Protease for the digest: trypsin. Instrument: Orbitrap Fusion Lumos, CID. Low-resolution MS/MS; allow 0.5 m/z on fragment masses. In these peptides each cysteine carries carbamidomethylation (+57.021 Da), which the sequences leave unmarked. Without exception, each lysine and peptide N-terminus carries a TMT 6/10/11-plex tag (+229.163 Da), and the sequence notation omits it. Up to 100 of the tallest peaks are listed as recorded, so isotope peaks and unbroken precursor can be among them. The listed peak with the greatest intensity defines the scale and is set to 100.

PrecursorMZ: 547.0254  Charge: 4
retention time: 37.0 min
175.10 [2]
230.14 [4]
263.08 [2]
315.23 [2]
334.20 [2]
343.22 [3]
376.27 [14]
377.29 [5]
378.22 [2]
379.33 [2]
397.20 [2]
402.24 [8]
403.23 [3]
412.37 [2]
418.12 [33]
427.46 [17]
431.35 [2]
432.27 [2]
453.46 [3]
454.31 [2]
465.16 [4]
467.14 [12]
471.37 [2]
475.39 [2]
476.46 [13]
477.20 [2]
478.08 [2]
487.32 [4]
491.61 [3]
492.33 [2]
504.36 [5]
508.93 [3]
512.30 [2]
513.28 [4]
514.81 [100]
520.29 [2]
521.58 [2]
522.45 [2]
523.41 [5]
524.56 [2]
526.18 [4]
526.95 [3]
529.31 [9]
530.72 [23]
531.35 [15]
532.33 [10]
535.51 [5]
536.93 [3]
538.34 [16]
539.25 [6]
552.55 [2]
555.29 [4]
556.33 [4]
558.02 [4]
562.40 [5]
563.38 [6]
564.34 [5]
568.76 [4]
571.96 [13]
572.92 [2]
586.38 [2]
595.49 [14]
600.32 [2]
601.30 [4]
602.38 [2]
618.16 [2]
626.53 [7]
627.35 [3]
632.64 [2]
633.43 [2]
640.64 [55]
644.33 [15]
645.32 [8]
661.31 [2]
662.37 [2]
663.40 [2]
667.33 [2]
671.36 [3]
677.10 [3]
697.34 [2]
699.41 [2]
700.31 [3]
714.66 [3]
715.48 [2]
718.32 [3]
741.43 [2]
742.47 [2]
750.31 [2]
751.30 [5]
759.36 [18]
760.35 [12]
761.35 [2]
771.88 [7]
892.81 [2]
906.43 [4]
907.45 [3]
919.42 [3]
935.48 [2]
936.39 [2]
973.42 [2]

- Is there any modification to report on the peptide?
  No.

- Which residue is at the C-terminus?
  Arginine (R)

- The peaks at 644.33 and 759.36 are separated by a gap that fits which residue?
  The observed gap, 115.03, agrees with the residue mass of aspartate (D), 115.03.

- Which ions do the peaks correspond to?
  402.24 is y3 +INR; 531.35 is y4 +E; 644.33 is y5 +I; 759.36 is y6 +D; 906.43 is y7 +F; 529.31 is y12+++; 601.30 is b4; 571.96 is b8++; 640.64 is b9++ +H; 427.46 is b9+++; 476.46 is b10+++ +F; 514.81 is b11+++ +D; 595.49 is b13+++ +IE; 403.23 is y3 iso1; 645.32 is y5 iso1; 760.35 is y6 iso1

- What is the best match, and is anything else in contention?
  1. GAQDRPQCHFDIEINR [99%]

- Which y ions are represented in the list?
  y3, y4, y5, y6, y7 and y12.

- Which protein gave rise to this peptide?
  NK-tumor recognition protein (NKTR, P30414), residues 2 to 17.

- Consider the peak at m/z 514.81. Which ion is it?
  Ion: b11+++. m/z: 514.81. Corresponds to the first 11 residues (GAQDRPQCHFD), charge 3+.